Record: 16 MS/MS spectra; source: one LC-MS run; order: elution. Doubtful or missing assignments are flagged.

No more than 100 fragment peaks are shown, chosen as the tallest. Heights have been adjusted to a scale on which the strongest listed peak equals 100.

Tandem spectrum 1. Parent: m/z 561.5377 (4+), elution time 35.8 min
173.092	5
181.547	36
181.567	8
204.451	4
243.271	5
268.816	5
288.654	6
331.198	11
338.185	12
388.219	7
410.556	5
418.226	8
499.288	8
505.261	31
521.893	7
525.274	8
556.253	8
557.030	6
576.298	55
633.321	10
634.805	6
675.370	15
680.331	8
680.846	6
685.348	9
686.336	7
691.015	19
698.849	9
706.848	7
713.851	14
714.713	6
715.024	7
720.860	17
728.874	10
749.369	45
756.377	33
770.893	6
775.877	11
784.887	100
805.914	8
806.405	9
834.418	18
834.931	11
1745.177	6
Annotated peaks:
  331.198 y(3)
  418.226 y(4)
  505.261 y(5)
  576.298 y(6)
  288.654 y(6)^2
  675.370 y(7)
  338.185 y(7)^2
  728.874 y(15)^2
  691.015 y(21)^3
  173.092 b(2)
  686.336 b(7)
  713.851 b(14)^2
  749.369 b(15)^2
  784.887 b(16)^2
  834.418 b(17)^2
  770.893 y(16)-NH3^2
  805.914 y(17)-H2O^2
  806.405 y(17)-NH3^2
  775.877 b(16)-H2O^2
  557.030 parent-H2O^4
Proposed peptide: TAAK[Carbamidomethyl]GEATAERPGEAAVASSPSK, probability 0.25 or TAAKGE[Carbamidomethyl]ATAERPGEAAVASSPSK, probability 0.10 or anything else, probability 0.65

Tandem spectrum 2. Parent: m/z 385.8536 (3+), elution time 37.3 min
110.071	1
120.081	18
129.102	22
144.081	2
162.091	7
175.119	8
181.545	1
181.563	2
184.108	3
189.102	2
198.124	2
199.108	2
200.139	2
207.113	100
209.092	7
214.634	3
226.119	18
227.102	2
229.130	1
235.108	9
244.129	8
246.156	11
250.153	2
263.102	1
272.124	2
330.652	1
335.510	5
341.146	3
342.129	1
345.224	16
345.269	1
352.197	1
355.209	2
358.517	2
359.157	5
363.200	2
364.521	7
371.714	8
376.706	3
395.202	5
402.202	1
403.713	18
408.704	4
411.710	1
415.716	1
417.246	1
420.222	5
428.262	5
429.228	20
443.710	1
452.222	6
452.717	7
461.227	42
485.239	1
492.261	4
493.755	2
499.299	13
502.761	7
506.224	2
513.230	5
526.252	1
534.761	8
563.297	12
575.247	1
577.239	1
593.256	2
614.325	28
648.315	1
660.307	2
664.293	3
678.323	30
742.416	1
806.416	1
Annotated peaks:
  175.119 y(1)
  246.156 y(2)
  345.224 y(3)
  492.261 y(4)
  563.297 y(5)
  678.323 y(6)
  806.416 y(7)
  403.713 y(7)^2
  461.227 y(8)^2
  534.761 y(9)^2
  235.108 b(2)
  593.256 b(5)
  664.293 b(6)
  229.130 y(2)-NH3
  428.262 y(4)-CH4SO
  499.299 y(5)-CH4SO
  614.325 y(6)-CH4SO
  660.307 y(6)-H2O
  742.416 y(7)-CH4SO
  371.714 y(7)-CH4SO^2
  395.202 y(7)-NH3^2
  429.228 y(8)-CH4SO^2
  452.222 y(8)-H2O^2
  452.717 y(8)-NH3^2
  502.761 y(9)-CH4SO^2
  526.252 y(9)-NH3^2
  575.247 b(5)-H2O
  207.113 a(2)
  364.521 parent-CH4SO^3
  244.129 internal DK
  263.102 internal FD
  359.157 internal DKD
  506.224 internal FDKD
  120.081 imm F
Proposed peptide: SFDKDAM[Oxidation]VAR, probability 0.99
Precursor mass error: -0.0 ppm
Share of listed intensity explained: 76%
Order not shown by the fragments: none

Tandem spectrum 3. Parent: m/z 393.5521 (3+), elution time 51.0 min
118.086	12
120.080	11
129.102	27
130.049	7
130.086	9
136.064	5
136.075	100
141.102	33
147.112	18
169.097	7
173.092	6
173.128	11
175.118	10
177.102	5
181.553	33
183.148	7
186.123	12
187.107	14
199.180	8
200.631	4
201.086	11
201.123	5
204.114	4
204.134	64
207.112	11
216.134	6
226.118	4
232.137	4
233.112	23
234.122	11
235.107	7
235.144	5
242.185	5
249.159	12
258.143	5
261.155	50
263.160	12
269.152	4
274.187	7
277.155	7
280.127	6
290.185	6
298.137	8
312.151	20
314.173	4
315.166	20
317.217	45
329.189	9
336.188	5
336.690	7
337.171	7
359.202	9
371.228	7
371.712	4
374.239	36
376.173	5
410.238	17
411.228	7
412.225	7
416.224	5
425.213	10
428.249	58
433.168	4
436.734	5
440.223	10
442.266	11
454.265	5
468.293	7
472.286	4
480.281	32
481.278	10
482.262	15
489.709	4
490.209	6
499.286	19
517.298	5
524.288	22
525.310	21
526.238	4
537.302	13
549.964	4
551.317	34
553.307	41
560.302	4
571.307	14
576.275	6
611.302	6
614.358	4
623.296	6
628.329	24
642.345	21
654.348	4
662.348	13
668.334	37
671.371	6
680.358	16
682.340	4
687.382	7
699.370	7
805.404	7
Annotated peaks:
  147.112 y(1)
  204.134 y(2)
  261.155 y(3)
  374.239 y(4)
  537.302 y(5)
  269.152 y(5)^2
  258.143 b(2)
  371.228 b(3)
  442.266 b(4)
  571.307 b(5)
  642.345 b(6)
  805.404 b(7)
  129.102 y(1)-H2O
  130.086 y(1)-NH3
  186.123 y(2)-H2O
  187.107 y(2)-NH3
  277.155 b(5)-H2O^2
  314.173 internal EIA
  136.075 imm Y
Proposed peptide: KEIAEAYLGGK, probability 0.99
Precursor mass error: +0.2 ppm
Share of listed intensity explained: 31%
Order not shown by the fragments: K1-E2

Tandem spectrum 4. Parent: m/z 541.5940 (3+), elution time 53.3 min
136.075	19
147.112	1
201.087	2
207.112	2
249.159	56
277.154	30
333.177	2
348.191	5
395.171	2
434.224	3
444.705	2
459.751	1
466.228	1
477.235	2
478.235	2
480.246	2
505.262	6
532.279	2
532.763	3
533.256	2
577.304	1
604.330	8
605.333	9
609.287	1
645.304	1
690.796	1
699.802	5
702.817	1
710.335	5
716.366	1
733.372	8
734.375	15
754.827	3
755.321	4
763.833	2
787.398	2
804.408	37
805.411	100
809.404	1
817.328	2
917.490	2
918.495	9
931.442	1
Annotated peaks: -
Proposed peptide: unassigned

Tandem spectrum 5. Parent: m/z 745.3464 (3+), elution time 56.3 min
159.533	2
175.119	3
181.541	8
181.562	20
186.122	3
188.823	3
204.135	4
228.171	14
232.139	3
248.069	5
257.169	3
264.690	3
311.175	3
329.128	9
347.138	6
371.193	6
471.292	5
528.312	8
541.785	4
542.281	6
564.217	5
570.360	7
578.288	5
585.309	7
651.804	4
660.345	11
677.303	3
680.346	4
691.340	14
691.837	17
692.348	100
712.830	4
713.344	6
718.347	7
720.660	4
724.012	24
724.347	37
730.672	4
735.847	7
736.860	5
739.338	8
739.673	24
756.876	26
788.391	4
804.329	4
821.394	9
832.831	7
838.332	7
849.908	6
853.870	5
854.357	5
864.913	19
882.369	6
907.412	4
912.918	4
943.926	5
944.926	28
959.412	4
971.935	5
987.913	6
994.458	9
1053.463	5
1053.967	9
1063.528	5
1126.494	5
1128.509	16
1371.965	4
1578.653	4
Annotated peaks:
  471.292 y(4)
  570.360 y(5)
  713.344 y(12)^2
  849.908 y(14)^2
  907.412 y(15)^2
  971.935 y(16)^2
  1053.463 y(17)^2
  832.831 b(13)^2
  882.369 b(14)^2
  987.913 b(16)^2
  724.012 parent-CH4SO^3
  739.338 parent-H2O^3
  739.673 parent-NH3^3
  724.347 parent-CH4SO^3 13C
  1053.967 y(17)^2 13C
Proposed peptide: KYEDIC[Carbamidomethyl]PSTH[Carbamidomethyl]NM[Oxidation]DVPNIK, probability 0.25 or KYEDIC[Carbamidomethyl]PSTHNM[Oxidation]D[Carbamidomethyl]VPNIK, probability 0.10 or anything else, probability 0.65

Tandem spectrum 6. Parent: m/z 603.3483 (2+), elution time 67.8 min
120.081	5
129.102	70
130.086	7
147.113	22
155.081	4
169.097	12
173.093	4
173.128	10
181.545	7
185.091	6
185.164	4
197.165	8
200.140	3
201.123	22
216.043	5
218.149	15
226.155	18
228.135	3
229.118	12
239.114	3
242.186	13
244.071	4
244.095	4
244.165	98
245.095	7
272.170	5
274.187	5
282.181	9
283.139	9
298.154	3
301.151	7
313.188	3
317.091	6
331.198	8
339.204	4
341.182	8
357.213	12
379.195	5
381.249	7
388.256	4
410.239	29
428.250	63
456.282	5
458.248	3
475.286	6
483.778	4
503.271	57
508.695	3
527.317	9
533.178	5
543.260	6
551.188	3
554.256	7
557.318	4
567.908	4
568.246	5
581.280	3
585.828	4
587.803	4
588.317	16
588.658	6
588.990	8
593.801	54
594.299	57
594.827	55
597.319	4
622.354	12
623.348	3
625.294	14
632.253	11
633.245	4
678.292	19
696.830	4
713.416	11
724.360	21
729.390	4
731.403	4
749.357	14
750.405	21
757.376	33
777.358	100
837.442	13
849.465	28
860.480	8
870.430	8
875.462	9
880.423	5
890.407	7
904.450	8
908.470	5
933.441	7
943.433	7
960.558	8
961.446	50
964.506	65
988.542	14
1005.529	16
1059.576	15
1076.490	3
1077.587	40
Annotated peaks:
  147.113 y(1)
  218.149 y(2)
  388.256 y(4)
  475.286 y(5)
  622.354 y(6)
  750.405 y(7)
  964.506 y(9)
  1077.587 y(10)
  242.186 b(2)
  357.213 b(3)
  456.282 b(4)
  731.403 b(6)
  875.462 b(8)
  988.542 b(9)
  1059.576 b(10)
  129.102 y(1)-H2O
  130.086 y(1)-NH3
  200.140 y(2)-H2O
  201.123 y(2)-NH3
  339.204 b(3)-H2O
  594.827 parent-NH3^2
  120.081 imm F
Proposed peptide: KLDVQFSGLAK, probability 0.99
Precursor mass error: +0.4 ppm
Share of listed intensity explained: 29%
Order not shown by the fragments: none

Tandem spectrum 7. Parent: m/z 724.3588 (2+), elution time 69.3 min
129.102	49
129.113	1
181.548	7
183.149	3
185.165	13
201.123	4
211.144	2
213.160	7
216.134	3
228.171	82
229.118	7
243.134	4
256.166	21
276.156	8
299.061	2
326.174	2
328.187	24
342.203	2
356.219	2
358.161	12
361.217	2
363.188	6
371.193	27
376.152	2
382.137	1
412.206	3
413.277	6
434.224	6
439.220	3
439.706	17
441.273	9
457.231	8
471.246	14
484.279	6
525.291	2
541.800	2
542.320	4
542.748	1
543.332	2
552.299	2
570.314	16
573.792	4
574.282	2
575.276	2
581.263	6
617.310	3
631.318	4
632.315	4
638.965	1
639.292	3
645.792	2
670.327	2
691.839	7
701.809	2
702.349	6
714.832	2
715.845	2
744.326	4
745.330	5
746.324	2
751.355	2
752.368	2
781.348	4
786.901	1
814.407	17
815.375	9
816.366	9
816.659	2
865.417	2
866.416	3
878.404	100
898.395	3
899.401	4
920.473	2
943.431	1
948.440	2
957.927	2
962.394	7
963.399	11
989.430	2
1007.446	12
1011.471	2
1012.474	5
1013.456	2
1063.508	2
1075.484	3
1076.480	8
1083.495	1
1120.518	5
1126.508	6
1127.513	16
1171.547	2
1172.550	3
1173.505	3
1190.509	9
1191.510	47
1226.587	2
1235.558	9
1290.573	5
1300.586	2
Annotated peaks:
  361.217 y(3)
  781.348 y(7)
  878.404 y(8)
  439.706 y(8)^2
  1007.446 y(9)
  1235.558 y(11)
  213.160 b(2)
  328.187 b(3)
  441.273 b(4)
  570.314 b(5)
  814.407 y(8)-CH4SO
  989.430 y(9)-H2O
  552.299 b(5)-H2O
  185.165 a(2)
  413.277 a(4)
  542.320 a(5)
  715.845 parent-NH3^2
  358.161 internal DLE
  457.231 internal VDLE
  129.113 imm R
Proposed peptide: LVDLEPGTM[Oxidation]DSVR, probability 0.95 or LVDLEP[Oxidation]GTMDSVR, probability 0.05
Precursor mass error: +0.4 ppm
Share of listed intensity explained: 34%
Order not shown by the fragments: L1-V2, G7-D10, S11-R13

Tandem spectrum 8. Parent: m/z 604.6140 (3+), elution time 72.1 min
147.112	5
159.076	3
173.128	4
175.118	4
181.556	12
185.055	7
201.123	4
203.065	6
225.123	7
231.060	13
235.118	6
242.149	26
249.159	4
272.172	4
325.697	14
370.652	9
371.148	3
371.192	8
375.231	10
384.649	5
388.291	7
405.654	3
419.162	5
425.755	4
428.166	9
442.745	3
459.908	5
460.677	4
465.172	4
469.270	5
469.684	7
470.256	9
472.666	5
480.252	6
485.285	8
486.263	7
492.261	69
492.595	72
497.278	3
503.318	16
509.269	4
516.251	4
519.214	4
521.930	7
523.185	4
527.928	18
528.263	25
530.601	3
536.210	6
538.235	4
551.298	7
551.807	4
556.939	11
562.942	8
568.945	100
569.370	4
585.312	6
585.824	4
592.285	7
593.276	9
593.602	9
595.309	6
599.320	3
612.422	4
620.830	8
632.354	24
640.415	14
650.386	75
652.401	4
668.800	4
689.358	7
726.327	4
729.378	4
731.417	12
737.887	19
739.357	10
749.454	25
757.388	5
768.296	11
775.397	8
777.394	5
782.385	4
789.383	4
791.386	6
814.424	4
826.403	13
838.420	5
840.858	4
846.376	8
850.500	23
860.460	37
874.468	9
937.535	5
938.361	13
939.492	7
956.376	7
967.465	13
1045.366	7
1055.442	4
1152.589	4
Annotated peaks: -
Proposed peptide: not identified

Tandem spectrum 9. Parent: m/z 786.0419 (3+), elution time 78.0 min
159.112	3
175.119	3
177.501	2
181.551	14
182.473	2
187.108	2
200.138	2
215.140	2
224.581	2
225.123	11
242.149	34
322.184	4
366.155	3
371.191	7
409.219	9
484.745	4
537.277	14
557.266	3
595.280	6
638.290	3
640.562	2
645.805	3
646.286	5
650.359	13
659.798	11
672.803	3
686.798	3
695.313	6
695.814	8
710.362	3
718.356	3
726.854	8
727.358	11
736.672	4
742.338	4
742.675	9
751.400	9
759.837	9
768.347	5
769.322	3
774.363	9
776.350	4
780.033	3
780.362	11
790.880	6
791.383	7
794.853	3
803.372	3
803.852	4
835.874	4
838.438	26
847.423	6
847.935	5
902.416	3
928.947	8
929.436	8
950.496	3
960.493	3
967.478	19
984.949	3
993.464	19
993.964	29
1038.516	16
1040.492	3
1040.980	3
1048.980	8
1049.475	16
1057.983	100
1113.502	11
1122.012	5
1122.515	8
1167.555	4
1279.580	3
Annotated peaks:
  175.119 y(1)
  322.184 y(2)
  409.219 y(3)
  537.277 y(4)
  650.359 y(5)
  751.400 y(6)
  838.438 y(7)
  967.478 y(8)
  1038.516 y(9)
  1167.555 y(10)
  726.854 y(12)^2
  790.880 y(13)^2
  847.423 y(14)^2
  928.947 y(15)^2
  993.464 y(16)^2
  1057.983 y(17)^2
  1122.012 y(18)^2
  242.149 b(2)
  371.191 b(3)
  776.350 b(6)
  595.280 b(9)^2
  659.798 b(10)^2
  695.313 b(11)^2
  759.837 b(12)^2
  1279.580 y(11)-NH3
  984.949 y(16)-NH3^2
  1048.980 y(17)-H2O^2
  1049.475 y(17)-NH3^2
  1113.502 y(18)-NH3^2
  225.123 b(2)-NH3
  686.798 b(11)-NH3^2
  794.853 b(13)-NH3^2
  780.033 parent-H2O^3
  780.362 parent-NH3^3
  215.140 internal TL
  695.814 b(11)^2 13C
  727.358 y(12)^2 13C
  791.383 y(13)^2 13C
  993.964 y(16)^2 13C
  1122.515 y(18)^2 13C
Proposed peptide: LQEEM[Dioxidation]LQREEAESTLQSFR, probability 0.90
Precursor mass error: +1.1 ppm
Share of listed intensity explained: 78%
Order not shown by the fragments: R8-E9

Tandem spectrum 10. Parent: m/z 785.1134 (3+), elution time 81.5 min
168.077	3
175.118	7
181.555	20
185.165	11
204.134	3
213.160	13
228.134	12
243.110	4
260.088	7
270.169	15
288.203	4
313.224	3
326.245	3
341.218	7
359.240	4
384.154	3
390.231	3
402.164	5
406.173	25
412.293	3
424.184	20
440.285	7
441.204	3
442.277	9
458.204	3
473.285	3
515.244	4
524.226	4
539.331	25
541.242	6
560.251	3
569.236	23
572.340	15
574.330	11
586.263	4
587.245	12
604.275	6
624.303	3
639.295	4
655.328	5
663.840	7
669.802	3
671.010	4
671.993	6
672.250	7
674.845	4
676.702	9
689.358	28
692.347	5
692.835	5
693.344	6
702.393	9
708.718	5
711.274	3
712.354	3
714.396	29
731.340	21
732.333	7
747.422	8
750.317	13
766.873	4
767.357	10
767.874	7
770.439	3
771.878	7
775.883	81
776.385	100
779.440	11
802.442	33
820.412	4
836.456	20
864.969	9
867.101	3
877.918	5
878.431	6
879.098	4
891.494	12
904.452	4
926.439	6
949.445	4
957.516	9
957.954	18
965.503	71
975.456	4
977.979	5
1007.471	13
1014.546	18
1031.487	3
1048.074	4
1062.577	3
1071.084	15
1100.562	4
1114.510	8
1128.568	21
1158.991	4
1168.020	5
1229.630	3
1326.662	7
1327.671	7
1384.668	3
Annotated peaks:
  572.340 y(5)
  1100.562 y(9)
  836.456 y(14)^2
  957.516 y(16)^2
  1014.546 y(17)^2
  676.702 y(17)^3
  1071.084 y(18)^2
  714.396 y(18)^3
  213.160 b(2)
  326.245 b(3)
  440.285 b(4)
  891.494 b(15)^2
  1229.630 y(10)-H2O
  1062.577 y(18)-NH3^2
  747.422 b(13)-NH3^2
  185.165 a(2)
  412.293 a(4)
  779.440 parent-NH3^3
Proposed peptide: LVINGK[Carbamidomethyl]PITIFQERDPTNIK, probability 0.35 or anything else, probability 0.65

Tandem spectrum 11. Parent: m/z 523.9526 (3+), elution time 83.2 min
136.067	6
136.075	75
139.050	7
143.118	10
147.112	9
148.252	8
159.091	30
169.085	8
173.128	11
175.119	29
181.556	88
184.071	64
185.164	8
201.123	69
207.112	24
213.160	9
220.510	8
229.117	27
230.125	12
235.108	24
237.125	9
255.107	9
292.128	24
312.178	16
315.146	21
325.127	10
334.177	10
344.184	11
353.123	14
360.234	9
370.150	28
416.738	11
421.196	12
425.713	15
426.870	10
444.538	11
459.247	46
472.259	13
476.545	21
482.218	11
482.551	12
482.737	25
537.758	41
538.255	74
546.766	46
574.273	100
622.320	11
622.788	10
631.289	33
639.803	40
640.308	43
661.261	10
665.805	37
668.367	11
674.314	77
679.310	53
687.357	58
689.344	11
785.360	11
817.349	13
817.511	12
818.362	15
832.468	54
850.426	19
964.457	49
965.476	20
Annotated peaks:
  175.119 y(1)
  360.234 y(2)
  832.468 y(6)
  416.738 y(6)^2
  668.367 y(10)^2
  235.108 b(2)
  334.177 b(3)
  472.259 y(7)-NH3^2
  207.112 a(2)
  136.075 imm Y
Proposed peptide: YAVLYQPLFDK[Carbamidomethyl]R, probability 0.65 or anything else, probability 0.35

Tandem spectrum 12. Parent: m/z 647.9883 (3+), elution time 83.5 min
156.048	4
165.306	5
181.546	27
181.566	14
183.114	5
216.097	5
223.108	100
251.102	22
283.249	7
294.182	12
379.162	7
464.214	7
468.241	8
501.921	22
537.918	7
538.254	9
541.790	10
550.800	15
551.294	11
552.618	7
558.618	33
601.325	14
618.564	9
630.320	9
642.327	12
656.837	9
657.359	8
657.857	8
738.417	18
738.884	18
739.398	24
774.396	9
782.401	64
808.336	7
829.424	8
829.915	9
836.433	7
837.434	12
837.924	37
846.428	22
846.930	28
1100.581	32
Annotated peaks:
  294.182 y(2)
  738.417 y(6)
  1100.581 y(9)
  550.800 y(9)^2
  601.325 y(10)^2
  738.884 y(12)^2
  782.401 y(13)^2
  846.428 y(14)^2
  251.102 b(2)
  379.162 b(3)
  541.790 y(9)-H2O^2
  656.837 y(11)-NH3^2
  837.434 y(14)-H2O^2
  837.924 y(14)-NH3^2
  223.108 a(2)
  216.097 internal QS
  464.214 internal SFQT
  846.930 y(14)^2 13C
Proposed peptide: SYQSFQTPQHPSFLFK, probability 0.90
Precursor mass error: +0.5 ppm
Share of listed intensity explained: 61%
Order not shown by the fragments: S1-Y2, F5-Q6, P8-H10, P11-L14, F15-K16

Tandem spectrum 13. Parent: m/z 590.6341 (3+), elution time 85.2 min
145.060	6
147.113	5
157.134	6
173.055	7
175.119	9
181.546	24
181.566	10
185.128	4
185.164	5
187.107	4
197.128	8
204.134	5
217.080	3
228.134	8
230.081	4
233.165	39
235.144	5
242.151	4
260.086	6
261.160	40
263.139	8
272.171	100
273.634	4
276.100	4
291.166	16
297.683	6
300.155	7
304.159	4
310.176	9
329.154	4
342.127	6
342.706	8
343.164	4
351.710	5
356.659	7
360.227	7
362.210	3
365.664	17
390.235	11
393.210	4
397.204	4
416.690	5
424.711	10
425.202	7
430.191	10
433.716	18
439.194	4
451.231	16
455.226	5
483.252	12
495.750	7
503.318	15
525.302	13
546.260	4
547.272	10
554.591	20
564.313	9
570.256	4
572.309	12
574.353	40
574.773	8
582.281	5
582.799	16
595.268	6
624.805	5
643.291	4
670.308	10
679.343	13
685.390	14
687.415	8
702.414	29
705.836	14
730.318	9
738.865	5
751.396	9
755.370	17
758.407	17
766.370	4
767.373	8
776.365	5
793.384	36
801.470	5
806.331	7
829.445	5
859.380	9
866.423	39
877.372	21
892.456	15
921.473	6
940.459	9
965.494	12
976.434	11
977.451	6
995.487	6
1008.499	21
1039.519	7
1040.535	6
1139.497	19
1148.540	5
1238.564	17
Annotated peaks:
  175.119 y(1)
  272.171 y(2)
  572.309 y(4)
  1148.540 y(9)
  574.773 y(9)^2
  705.836 y(11)^2
  755.370 y(12)^2
  261.160 b(2)
  360.227 b(3)
  233.165 a(2)
  362.210 internal VYV
  430.191 internal DEK[Carbamidomethyl]
Proposed peptide: FLVYVANFDEK[Carbamidomethyl]DPR, probability 0.25 or FLVYVANFDEKD[Carbamidomethyl]PR, probability 0.10 or anything else, probability 0.65

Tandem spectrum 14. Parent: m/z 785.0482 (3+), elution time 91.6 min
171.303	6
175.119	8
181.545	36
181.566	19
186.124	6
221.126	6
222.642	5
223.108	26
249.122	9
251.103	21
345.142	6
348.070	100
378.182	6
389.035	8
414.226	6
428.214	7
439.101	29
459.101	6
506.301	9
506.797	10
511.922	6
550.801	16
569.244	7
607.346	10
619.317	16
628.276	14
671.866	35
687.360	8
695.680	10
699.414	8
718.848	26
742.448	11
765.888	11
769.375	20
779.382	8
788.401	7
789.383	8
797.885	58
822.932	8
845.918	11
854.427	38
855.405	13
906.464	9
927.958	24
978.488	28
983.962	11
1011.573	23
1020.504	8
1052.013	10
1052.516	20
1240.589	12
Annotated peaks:
  175.119 y(1)
  718.848 y(12)^2
  769.375 y(13)^2
  797.885 y(14)^2
  854.427 y(15)^2
  927.958 y(16)^2
  978.488 y(17)^2
  1052.013 y(18)^2
  251.103 b(2)
  765.888 y(14)-CH4SO^2
  845.918 y(15)-NH3^2
  628.276 b(5)-H2O
  223.108 a(2)
  1052.516 y(18)^2 13C
Proposed peptide: SYFTFIGTPVQATNM[Oxidation]NDFKR, probability 0.90
Precursor mass error: +0.8 ppm
Share of listed intensity explained: 38%
Order not shown by the fragments: S1-Y2, P9-K19

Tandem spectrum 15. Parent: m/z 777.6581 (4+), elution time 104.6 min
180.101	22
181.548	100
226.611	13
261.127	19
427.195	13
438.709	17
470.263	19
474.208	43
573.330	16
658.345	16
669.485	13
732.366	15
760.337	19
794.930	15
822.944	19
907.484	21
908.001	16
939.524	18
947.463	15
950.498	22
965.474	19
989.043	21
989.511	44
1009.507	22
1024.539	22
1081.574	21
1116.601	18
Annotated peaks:
  658.345 y(5)
  939.524 y(8)
  470.263 y(8)^2
  907.484 y(15)^2
  989.043 y(16)^2
  1024.539 y(17)^2
  1116.601 y(19)^2
  261.127 b(2)
  947.463 b(9)
Proposed peptide: LM[Oxidation]NETTAVALAYGIYK[Carbamidomethyl]QDLPALEEKPR, probability 0.25 or LM[Oxidation]NETTAVALAYGIYKQD[Carbamidomethyl]LPALEEKPR, probability 0.10 or anything else, probability 0.65

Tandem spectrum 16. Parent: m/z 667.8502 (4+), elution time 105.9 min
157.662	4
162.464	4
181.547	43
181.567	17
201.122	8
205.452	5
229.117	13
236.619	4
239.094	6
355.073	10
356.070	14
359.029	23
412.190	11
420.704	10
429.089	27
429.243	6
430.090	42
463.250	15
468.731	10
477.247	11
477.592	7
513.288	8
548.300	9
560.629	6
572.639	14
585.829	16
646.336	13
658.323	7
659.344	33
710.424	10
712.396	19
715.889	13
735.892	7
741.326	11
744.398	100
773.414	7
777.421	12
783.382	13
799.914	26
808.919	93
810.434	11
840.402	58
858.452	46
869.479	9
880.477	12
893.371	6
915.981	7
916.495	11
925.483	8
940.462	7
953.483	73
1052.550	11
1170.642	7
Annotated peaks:
  548.300 y(5)
  869.479 y(8)
  1170.642 y(11)
  585.829 y(11)^2
  659.344 y(12)^2
  715.889 y(13)^2
  477.592 y(13)^3
  744.398 y(14)^2
  808.919 y(15)^2
  858.452 y(16)^2
  572.639 y(16)^3
  783.382 b(6)
  840.402 b(7)
  420.704 b(7)^2
  953.483 b(8)
  477.247 b(8)^2
  1052.550 b(9)
  429.243 y(4)-H2O
  712.396 y(14)-CH4SO^2
  735.892 y(14)-NH3^2
  799.914 y(15)-H2O^2
  412.190 b(7)-NH3^2
  468.731 b(8)-NH3^2
  925.483 a(8)
  201.122 internal TV
  229.117 internal VE
Proposed peptide: [Carbamidomethyl]-VIHDNFGIVEGLM[Oxidation]TTVHAITATQK, probability 0.15 or VIH[Carbamidomethyl]DNFGIVEGLM[Oxidation]TTVHAITATQK, probability 0.15 or VIHD[Carbamidomethyl]NFGIVEGLM[Oxidation]TTVHAITATQK, probability 0.05 or anything else, probability 0.65

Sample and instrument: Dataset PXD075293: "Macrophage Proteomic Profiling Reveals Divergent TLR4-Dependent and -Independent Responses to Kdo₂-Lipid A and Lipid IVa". The sample material stems from Mus musculus. Immortalized mouse bone-marrow-derived macrophages were stimulated with hexa-acylated Kdo2-lipid A or tetra-acylated lipid IVa extracellularly, by transfection, or by Pam3CSK4 priming followed by transfection (non-canonical inflammasome stimulation), and profiled by label-free proteomics. These runs are a pilot comparing acyloxyacyl hydrolase (AOAH) knockout and wild-type macrophages under double stimulation with Kdo2-lipid A. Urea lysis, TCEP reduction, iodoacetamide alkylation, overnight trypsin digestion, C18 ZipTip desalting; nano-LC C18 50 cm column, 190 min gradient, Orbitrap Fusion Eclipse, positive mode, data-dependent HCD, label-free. Sample details: strain: immortalized bone-marrow-derived macrophages (iBMDM); material: cells; genotype: wild type; treatment: Pam3CSK4 priming then transfected Kdo2-lipid A (double stimulation); time: 6 h priming then 24 h transfection. Protein digestion was performed with trypsin. The data were collected using HCD fragmentation.